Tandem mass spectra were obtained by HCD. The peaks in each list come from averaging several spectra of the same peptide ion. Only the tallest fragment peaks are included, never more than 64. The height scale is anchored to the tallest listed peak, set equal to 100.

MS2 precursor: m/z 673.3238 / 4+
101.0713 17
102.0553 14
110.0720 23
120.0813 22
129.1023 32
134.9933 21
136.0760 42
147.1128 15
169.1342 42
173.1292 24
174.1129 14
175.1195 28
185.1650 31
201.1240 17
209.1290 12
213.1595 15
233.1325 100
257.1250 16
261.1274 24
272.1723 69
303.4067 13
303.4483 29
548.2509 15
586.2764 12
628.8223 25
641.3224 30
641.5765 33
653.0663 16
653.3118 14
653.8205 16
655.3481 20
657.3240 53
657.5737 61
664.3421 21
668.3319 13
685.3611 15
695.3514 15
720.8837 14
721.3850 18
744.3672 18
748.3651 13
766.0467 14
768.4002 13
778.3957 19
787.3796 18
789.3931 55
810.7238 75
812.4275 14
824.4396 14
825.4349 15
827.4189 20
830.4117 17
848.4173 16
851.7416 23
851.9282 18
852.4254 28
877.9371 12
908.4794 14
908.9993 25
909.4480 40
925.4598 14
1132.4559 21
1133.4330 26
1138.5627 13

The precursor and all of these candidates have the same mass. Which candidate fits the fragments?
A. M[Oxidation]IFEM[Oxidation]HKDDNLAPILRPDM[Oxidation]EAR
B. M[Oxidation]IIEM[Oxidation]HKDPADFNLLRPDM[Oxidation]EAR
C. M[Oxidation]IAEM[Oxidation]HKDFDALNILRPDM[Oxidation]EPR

M[Oxidation]IAEM[Oxidation]HKDFDALNILRPDM[Oxidation]EPR, labeled C.

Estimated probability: 99%
Labelled peaks: 175.1195 is y1, 272.1723 is y2, 548.2509 is y4, 628.8223 is y10(2+), 685.3611 is y11(2+), 720.8837 is y12(2+), 778.3957 is y13(2+), 851.9282 is y14(2+), 909.4480 is y15(2+), 810.7238 is y20(3+), 848.4173 is y21(3+), 261.1274 is b2, 852.4254 is y7-CH4SO, 233.1325 is a2, 657.3240 is precursor-CH4SO(4+), 102.0553 is imm E, 110.0720 is imm H, 120.0813 is imm F, 657.5737 is precursor-CH4SO(4+) isotope, 721.3850 is y12(2+) isotope